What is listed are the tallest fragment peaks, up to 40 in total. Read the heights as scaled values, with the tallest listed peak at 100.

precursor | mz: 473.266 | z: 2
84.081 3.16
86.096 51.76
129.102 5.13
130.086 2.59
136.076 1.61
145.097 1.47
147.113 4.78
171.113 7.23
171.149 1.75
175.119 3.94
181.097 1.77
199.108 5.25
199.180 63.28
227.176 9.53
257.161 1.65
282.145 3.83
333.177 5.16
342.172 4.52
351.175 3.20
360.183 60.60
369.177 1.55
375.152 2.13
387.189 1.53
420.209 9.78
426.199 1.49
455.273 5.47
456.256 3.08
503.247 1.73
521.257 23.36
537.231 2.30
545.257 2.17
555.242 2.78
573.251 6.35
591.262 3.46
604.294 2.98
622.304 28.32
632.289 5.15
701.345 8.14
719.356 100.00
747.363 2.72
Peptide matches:
1. IIPTTSGEK (99%)
PTMs: none
Molecular formula: C41H72N10O15
Explained intensity: 89%
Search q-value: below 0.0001
Measured neutral mass: 944.517 Da
Ions assigned: 84.08 -> immonium K-NH3; 86.10 -> immonium L/I; 129.10 -> y1-H2O; 130.09 -> y1-NH3; 147.11 -> y1; 171.11 -> int PT-CO; 181.10 -> int PT-H2O; 199.11 -> int PT; 199.18 -> a2; 227.18 -> b2; 333.18 -> y3; 351.18 -> y7-H2O 2+; 360.18 -> y7 2+; 375.15 -> int TSGE; 387.19 -> int PTTS; 420.21 -> y4; 503.25 -> y5-H2O; 521.26 -> y5; 573.25 -> int PTTSGE; 604.29 -> y6-H2O; 622.30 -> y6; 701.35 -> y7-H2O; 719.36 -> y7

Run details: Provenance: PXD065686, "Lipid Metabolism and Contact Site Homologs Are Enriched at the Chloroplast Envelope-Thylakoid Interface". The sample was prepared from Lathyrus oleraceus. Sample conditions: material: chloroplast membrane fraction; extract: sucrose gradient membrane fraction, in-gel tryptic digest. Peptides were generated by digestion with trypsin. The measurements were made on Orbitrap Eclipse.